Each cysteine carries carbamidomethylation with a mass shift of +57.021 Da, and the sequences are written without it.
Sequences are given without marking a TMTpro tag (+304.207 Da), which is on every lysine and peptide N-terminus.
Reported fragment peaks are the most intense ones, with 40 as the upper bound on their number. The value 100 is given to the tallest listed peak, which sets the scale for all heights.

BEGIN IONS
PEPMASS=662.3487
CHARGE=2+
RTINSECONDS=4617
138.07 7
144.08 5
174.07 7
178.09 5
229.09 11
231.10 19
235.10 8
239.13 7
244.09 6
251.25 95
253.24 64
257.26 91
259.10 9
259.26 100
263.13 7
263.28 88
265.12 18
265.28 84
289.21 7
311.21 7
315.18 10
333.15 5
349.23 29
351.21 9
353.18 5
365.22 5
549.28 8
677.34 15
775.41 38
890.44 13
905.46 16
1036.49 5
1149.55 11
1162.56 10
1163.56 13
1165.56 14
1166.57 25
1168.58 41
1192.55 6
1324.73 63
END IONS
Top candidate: EDQVEMLR
Match confidence: 80%
Alternatives: none of these - 20%
Measured neutral mass: 1322.683 Da
What each peak is: y5-H2O++ at 315.18; b2 at 549.28; b3 at 677.34; y6 at 775.41; y7 at 890.44; b5 at 905.46; b6 at 1036.49

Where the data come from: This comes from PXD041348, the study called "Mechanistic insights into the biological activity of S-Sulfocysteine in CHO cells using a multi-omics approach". The sample was obtained from Cricetulus griseus. Sample conditions: run type: fraction series; strain: CHO-K1 GS; material: cells; extract: tryptic peptides, high pH reversed-phase fraction; fraction: fraction 1. Proteins were cut into peptides with trypsin. Instrument = timsTOF Pro.